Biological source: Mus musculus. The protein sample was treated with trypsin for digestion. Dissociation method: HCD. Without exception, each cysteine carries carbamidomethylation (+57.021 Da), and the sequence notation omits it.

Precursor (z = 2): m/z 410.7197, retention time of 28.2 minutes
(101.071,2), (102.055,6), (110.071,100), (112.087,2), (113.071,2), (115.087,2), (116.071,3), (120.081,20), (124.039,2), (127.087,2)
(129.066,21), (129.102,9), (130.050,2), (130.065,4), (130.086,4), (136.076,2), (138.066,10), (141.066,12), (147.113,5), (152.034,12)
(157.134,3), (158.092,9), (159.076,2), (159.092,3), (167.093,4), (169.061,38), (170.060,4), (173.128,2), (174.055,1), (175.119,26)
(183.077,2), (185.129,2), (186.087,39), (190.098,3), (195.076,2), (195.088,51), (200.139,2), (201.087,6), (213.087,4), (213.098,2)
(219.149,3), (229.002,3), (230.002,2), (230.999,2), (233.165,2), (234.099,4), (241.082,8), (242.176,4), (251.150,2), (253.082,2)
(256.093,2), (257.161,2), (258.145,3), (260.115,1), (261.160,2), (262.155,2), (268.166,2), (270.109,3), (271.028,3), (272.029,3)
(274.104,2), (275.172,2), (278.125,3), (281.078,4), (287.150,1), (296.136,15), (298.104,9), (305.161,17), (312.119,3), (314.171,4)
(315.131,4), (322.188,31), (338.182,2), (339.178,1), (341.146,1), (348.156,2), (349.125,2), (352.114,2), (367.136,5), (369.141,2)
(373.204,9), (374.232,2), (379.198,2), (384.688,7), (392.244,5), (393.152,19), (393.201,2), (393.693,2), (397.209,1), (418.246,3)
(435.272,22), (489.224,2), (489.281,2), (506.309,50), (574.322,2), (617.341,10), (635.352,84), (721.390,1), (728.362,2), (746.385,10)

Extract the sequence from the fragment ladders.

Neutral mass 819.425 Da (precursor m/z 410.7197, 2+).

y series, reading in from the C-terminus, initial value water plus a proton (19.018):
y1 175.119: +156.101 = R
y2 322.188: +147.069 = F
y3 435.272: +113.084 = L/I
y4 506.309: +71.037 = A
y5 635.352: +129.043 = E
Step from the final y ion to the whole peptide (MH+): 185.08 = maybe A + N, or G + Q; order not shown

b ladder as read from the N-terminus, with a proton (1.007) as the base:
b2 186.087: +185.080 = maybe A + N, or G + Q; order not shown
b3 315.131: +129.044 = E

That gives (185.080 Da)EALFR; these steps do not settle the rest. Leu and Ile weigh the same, so both are written L.

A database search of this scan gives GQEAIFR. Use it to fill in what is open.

GQ weighs 185.080, for the gap of 185.080.
The peptide's calculated mass is 819.424 Da.

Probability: 0.99
Marked peaks:
- Imm-Q, 101.07
- Imm-E, 102.06
- Imm-R-NH3, 112.09
- Imm-F, 120.08
- internal-AI-CO, 157.13
- a2, 158.09
- b2-NH3, 169.06
- y1, 175.12
- internal-EA-H2O, 183.08
- internal-AI, 185.13
- b2, 186.09
- internal-EA, 201.09
- internal-IF-CO, 233.17
- internal-IF, 261.16
- b3-NH3, 298.10
- y2-NH3, 305.16
- internal-EAI, 314.17
- b3, 315.13
- y2, 322.19
- b4-NH3, 369.14
- y6-H2O 2+, 373.20
- y3-NH3, 418.25
- y3, 435.27
- y4-NH3, 489.28
- y4, 506.31
- y5-H2O, 617.34
- y5, 635.35
- y6-NH3, 746.39